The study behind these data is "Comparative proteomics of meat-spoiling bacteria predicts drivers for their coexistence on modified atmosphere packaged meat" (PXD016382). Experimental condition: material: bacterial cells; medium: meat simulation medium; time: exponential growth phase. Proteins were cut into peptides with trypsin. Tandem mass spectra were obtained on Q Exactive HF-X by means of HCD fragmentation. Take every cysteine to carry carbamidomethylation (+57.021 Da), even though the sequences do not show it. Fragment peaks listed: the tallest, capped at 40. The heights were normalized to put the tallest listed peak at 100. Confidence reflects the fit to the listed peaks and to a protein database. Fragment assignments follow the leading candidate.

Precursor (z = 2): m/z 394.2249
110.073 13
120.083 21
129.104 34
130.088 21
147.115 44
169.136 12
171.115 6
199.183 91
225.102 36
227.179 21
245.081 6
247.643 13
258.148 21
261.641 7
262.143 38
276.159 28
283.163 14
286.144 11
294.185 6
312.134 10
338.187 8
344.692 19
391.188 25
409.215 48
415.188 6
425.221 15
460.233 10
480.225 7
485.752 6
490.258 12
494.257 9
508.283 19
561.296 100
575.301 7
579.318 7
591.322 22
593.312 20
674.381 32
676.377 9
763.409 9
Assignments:
147.12	y1 +K
591.32	y5
344.69	y6++ +P
294.19	b3 +VPP
129.10	y1-H2O
130.09	y1-NH3
169.14	a2
120.08	imm F
Putative peptide: VPPAEFK (prob. 90%)
Chemical formula: C38H58N8O10
Bonds covered: 4 of 6
Precursor neutral mass: 786.435 Da
Order taken from the database: A4-F6